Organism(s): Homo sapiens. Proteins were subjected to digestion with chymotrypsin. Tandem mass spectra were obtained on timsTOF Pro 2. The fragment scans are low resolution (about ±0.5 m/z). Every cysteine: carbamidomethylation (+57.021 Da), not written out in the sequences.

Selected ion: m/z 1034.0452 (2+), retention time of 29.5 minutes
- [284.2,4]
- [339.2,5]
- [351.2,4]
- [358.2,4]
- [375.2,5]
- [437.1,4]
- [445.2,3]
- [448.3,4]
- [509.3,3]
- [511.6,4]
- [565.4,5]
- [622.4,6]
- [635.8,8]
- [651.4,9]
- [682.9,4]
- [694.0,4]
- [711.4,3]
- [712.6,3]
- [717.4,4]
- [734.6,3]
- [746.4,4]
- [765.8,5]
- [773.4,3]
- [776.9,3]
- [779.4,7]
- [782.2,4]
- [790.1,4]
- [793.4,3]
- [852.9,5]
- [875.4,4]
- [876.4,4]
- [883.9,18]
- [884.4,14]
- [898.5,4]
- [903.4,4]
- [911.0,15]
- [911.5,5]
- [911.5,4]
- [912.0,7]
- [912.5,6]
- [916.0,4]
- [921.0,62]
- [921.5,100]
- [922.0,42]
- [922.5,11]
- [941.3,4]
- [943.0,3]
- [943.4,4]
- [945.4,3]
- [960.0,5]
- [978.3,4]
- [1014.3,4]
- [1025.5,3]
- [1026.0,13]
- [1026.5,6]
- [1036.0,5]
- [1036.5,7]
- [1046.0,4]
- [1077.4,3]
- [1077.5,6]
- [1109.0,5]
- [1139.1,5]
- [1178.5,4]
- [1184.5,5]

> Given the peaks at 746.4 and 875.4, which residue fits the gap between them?
A difference of 129.0 is observed; it matches glutamate (E), residue mass 129.0.

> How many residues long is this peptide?
19 residues long.

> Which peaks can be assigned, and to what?
358.2 y3-NH3
375.2 y3
565.4 b5
622.4 b6
746.4 y6
875.4 y7
911.0 b17(2+)
921.0 y17(2+)
1026.0 precursor-NH3(2+)
1077.5 y9
1178.5 y10

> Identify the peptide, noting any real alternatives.
IIPLQGPGLTTTESRQQPM
Probability: 99%
Lower-ranked matches: n/a

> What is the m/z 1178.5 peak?
The signal at m/z 1178.5 is annotated y10: the last 10 residues (TTTESRQQPM), charge 1+.